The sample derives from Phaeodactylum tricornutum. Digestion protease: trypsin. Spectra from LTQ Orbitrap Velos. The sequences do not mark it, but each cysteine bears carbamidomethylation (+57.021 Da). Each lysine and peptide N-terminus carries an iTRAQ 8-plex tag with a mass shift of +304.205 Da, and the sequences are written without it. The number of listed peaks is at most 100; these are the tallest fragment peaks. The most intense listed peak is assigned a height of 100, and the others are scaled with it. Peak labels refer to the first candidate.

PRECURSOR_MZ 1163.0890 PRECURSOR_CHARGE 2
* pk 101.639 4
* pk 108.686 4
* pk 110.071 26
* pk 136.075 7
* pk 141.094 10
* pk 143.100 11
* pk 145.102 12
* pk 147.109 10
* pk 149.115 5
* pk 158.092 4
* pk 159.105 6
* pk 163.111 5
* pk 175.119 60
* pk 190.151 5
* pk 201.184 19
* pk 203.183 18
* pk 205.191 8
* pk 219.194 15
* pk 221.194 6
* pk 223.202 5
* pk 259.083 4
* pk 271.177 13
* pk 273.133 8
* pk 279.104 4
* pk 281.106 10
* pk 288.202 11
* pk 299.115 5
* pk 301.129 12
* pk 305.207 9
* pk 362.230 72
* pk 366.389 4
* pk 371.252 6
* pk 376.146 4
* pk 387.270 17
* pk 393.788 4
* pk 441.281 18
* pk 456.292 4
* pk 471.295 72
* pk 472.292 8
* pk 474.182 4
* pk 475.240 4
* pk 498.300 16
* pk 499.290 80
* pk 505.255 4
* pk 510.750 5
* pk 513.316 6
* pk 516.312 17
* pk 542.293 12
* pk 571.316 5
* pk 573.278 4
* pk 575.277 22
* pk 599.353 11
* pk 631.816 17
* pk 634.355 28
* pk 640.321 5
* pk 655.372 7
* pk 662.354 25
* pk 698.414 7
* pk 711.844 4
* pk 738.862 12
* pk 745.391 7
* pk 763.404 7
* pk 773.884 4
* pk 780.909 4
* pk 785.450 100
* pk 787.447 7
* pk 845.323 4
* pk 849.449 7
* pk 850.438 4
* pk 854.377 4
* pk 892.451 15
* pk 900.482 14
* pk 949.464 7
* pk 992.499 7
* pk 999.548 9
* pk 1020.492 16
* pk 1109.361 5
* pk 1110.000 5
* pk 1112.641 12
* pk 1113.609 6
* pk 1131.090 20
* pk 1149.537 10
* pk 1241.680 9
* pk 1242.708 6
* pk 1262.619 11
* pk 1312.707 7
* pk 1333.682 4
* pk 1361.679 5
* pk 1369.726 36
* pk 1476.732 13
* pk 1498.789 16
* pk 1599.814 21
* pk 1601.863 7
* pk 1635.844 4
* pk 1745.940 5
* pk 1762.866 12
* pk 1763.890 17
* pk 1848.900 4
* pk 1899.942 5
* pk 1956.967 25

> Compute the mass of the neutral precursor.
The value is 2324.163 Da, the product of (m/z − 1.00728) and 2.

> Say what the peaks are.
175.119 (y1 +R), 288.202 (y2 +I), 387.270 (y3 +V), 516.312 (y4 +E), 849.449 (y7 +SVM(ox)), 362.230 (b1 +G), 499.290 (b2 +H), 662.354 (b3 +Y), 763.404 (b4 +T), 892.451 (b5 +E), 949.464 (b6 +G), 1020.492 (b7 +A), 1149.537 (b8 +E), 1262.619 (b9 +L), 631.816 (b9(2+)), 1361.679 (b10 +V), 1476.732 (b11 +D), 738.862 (b11(2+)), 158.092 (y1-NH3), 271.177 (y2-NH3), 498.300 (y4-H2O), 599.353 (y5-CH4SO), 698.414 (y6-CH4SO), 785.450 (y7-CH4SO), 999.548 (y9-CH4SO), 1312.707 (y12-CH4SO), 1369.726 (y13-CH4SO), 1599.814 (y15-CH4SO), 1899.942 (y17-CH4SO), 745.391 (b4-H2O), 471.295 (a2), 634.355 (a3), 1131.090 (precursor-CH4SO(2+)), 273.133 (internal HY-CO), 301.129 (internal HY), 110.071 (imm. H), 136.075 (imm. Y)

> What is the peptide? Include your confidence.
GHYTEGAELVDSVM(ox)EVIR
Match probability: 99%
Also possible: -

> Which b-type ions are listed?
b1, b2, b3, b4, b5, b6, b7, b8, b9, b10 and b11.

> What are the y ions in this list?
y1, y2, y3, y4 and y7.

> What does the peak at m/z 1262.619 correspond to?
The annotation at m/z 1262.619 is b9, which stands for the first 9 residues (GHYTEGAEL), charge 1+.

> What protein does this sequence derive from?
Tubulin beta chain (PTTT1_LOCUS7008, A0A8J9X3H8), residues 82 to 99 (not unique: other genes encoding it, 1).